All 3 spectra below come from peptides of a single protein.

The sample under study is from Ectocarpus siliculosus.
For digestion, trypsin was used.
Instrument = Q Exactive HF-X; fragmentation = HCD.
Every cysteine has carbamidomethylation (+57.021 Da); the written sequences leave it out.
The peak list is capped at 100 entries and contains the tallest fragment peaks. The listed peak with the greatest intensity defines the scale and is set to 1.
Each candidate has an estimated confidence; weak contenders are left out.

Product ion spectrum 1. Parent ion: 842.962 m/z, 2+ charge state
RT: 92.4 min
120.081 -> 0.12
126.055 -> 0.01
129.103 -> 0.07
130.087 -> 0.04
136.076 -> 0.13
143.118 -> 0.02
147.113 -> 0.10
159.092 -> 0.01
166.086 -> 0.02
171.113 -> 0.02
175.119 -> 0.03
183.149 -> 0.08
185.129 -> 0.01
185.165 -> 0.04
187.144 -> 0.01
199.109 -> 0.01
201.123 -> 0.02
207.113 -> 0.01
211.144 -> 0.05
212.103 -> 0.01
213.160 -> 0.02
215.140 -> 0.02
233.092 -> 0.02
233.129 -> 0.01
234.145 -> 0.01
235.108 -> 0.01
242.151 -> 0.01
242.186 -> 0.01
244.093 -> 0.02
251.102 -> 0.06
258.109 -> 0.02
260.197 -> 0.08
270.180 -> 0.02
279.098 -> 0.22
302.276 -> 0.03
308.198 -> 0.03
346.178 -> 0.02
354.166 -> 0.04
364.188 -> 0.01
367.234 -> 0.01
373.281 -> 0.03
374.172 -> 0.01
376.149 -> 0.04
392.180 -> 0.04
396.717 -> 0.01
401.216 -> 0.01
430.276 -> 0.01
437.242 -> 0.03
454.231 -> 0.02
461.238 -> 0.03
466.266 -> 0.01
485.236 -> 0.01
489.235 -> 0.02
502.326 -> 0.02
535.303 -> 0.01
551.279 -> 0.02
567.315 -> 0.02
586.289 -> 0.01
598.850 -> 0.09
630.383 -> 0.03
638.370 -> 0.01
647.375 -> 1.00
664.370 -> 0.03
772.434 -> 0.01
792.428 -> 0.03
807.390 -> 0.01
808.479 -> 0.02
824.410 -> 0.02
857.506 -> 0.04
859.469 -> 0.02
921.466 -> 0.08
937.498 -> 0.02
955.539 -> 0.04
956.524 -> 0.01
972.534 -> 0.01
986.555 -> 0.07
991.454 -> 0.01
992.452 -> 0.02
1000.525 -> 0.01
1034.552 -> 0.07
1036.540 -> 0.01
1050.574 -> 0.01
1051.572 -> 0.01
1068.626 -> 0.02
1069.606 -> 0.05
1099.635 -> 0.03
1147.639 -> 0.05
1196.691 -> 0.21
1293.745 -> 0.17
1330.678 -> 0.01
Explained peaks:
y1 +K 147.113
y2 +L 260.197
y3 +I 373.281
y4 +E 502.326
y5 +Q 630.383
y7 +NI 857.506
y8 +E 986.555
y9 +I 1099.635
y10 +P 1196.691
y10 2+ 598.850
y11 +P 1293.745
y11 2+ 647.375
b2 +YD 279.098
b3 +L 392.180
b4 +P 489.235
b5 +P 586.289
y1-H2O 129.103
y1-NH3 130.087
y2-H2O 242.186
y11-H2O 2+ 638.370
b3-H2O 374.172
a2 251.102
a3 364.188
a4 461.238
internal LP-CO 183.149
internal LP 211.144
internal IQ 242.151
internal EN 244.093
internal QE 258.109
internal LPP 308.198
internal PPIE 437.242
internal PIEN 454.231
internal ENIQ 485.236
internal PPIEN 551.279
internal PIENI 567.315
internal PPIENI 664.370
imm. Y 136.076
Peptide call: YDLPPIENIQEILK (prob. 99%)

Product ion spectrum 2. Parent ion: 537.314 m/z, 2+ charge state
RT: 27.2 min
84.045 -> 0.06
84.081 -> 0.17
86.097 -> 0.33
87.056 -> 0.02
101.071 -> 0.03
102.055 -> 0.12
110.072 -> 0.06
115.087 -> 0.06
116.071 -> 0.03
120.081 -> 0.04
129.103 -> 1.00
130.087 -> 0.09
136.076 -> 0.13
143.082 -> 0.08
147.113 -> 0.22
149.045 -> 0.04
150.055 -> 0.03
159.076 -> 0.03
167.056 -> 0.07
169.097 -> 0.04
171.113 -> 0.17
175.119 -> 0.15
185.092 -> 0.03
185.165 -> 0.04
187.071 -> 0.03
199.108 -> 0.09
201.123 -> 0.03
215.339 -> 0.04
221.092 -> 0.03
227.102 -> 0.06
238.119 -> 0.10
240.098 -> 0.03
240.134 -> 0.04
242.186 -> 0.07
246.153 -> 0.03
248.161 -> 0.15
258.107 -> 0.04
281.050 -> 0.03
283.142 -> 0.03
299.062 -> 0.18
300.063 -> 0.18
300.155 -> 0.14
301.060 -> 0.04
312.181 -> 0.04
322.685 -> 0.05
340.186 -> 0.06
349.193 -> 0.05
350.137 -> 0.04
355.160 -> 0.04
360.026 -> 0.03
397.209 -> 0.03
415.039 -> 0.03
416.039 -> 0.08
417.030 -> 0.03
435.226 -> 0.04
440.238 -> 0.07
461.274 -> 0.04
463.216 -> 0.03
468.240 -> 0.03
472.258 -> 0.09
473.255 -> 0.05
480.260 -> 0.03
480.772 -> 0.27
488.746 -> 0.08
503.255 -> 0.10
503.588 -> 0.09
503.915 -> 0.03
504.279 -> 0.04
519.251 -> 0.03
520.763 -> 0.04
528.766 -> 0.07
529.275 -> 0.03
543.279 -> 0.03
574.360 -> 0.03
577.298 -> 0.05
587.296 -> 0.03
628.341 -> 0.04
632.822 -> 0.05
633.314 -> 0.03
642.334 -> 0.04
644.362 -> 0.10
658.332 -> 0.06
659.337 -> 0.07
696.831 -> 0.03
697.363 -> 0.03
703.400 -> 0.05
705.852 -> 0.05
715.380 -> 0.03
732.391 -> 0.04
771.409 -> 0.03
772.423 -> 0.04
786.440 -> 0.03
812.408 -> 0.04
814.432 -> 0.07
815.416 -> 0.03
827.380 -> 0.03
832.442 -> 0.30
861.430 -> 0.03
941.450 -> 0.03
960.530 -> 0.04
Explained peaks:
y1 +K 147.113
y4 +NSI 461.274
y5 +I 574.360
y6 +E 703.400
y7 +E 832.442
y8 +K 960.530
y8 2+ 480.772
b2 +IK 242.186
b7 814.432
y1-H2O 129.103
y1-NH3 130.087
y7-NH3 815.416
y8-NH3 2+ 472.258
a7 786.440
imm. E-H2O 84.045
imm. K-NH3 84.081
imm. L/I 86.097
imm. N 87.056
imm. E 102.055
Peptide call: IKEEINSIK (prob. 99%)

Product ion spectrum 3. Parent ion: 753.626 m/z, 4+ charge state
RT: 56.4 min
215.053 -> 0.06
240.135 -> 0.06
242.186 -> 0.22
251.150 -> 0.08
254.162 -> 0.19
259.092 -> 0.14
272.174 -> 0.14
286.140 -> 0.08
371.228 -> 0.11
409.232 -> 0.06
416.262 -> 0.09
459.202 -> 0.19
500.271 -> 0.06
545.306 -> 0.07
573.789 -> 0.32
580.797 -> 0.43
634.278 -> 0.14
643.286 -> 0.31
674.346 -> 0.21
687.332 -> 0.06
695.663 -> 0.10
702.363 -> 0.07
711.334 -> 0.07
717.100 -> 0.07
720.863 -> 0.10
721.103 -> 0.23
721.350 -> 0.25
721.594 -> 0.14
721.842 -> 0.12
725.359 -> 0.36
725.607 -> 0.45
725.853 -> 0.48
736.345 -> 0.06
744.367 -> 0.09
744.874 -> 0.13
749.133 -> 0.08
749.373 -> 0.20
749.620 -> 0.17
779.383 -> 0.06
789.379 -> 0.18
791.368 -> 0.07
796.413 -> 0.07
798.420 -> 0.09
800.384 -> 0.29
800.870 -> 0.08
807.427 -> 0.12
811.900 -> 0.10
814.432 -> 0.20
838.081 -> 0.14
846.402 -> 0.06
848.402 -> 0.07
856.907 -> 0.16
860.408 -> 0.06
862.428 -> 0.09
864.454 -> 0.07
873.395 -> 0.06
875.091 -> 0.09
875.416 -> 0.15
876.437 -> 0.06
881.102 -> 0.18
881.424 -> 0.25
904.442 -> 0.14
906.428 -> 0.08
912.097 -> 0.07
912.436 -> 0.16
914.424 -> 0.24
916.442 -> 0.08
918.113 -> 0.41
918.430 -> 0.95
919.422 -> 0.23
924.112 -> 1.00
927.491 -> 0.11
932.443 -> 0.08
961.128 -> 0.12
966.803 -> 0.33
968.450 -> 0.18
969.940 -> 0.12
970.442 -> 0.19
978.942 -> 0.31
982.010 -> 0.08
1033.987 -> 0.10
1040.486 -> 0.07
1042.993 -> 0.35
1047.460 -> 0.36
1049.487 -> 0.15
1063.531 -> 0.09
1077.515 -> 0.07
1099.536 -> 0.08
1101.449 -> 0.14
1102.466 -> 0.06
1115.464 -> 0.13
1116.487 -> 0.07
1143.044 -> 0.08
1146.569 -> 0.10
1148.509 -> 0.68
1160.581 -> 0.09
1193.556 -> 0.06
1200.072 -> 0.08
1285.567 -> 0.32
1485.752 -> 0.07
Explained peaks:
y3 +IQR 416.262
y4 +E 545.306
y5 +E 674.346
y6 +D 789.379
y7 +E 918.430
y8 +E 1047.460
y9 +T 1148.509
y10 +H 1285.567
y10 2+ 643.286
y14 2+ 856.907
y15 2+ +D 914.424
y16 2+ +E 978.942
y17 2+ +K 1042.993
y17 3+ 695.663
y18 2+ +I 1099.536
y19 2+ +S 1143.044
y20 2+ +N 1200.072
y20 3+ 800.384
y21 3+ +I 838.081
y22 3+ +E 881.102
y23 3+ +E 924.112
y24 3+ +K 966.803
y24 4+ 725.359
b2 +IK 242.186
b3 +E 371.228
b4 +E 500.271
b7 +INS 814.432
b14 2+ 807.427
y10-H2O 2+ 634.278
y13-H2O 2+ 791.368
y14-NH3 2+ 848.402
y16-H2O 2+ 969.940
y16-NH3 2+ 970.442
y17-H2O 2+ 1033.987
b7-H2O 796.413
b14-H2O 2+ 798.420
b20-H2O 2+ 1160.581
parent-H2O 4+ 749.133
parent-NH3 4+ 749.373
internal IH 251.150
internal EE 259.092
y24 4+ 13C 725.607
y24 4+ 13C2 725.853
parent-NH3 4+ 13C 749.620
Peptide call: IKEEINSIKEDLSNIHTEEDEEIQR (prob. 99%)

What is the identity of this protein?
cytochrome-c oxidase (cox2, E6ZES9).

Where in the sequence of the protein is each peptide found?
YDLPPIENIQEILK (165-178), IKEEINSIK (1131-1139), IKEEINSIKEDLSNIHTEEDEEIQR (1131-1155).

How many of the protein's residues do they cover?
Residues covered: 39; residues in the protein: 1279; coverage: 3%.